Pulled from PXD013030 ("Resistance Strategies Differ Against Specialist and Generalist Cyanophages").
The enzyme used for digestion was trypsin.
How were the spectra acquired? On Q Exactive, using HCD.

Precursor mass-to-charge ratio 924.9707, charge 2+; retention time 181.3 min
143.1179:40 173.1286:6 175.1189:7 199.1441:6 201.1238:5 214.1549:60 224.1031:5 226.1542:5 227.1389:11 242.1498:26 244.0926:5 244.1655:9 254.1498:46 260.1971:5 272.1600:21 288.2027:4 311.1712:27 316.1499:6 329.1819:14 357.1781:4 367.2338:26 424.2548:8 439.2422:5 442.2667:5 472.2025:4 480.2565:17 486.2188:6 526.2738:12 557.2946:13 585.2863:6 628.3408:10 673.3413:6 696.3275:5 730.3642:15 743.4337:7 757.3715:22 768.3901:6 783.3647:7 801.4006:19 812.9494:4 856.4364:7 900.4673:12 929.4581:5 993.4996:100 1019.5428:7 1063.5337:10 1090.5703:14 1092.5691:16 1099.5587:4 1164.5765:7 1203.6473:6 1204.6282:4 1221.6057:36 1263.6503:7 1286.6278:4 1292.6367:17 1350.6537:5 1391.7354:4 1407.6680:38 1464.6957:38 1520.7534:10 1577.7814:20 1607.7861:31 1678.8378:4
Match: (cam)-LTIGGEEVPLSTDGTFR
ID confidence: likely
Measured neutral mass: 1847.927 Da
Peaks accounted for: 175.12 y_1, 480.26 y_4, 696.33 y_6, 783.36 y_7, 993.50 y_9, 1092.57 y_10, 1221.61 y_11, 1350.65 y_12, 1407.67 y_13, 1464.70 y_14, 1577.78 y_15, 1678.84 y_16, 272.16 b_2, 442.27 b_4, 757.37 b_7, 856.44 b_8, 254.15 b_2-H2O, 367.23 b_3-H2O, 424.25 b_4-H2O, 143.12 a_1, 244.17 a_2, 173.13 internal LS-CO, 201.12 internal LS, 244.09 internal GGE, 329.18 internal TIGG, 357.18 internal IGGE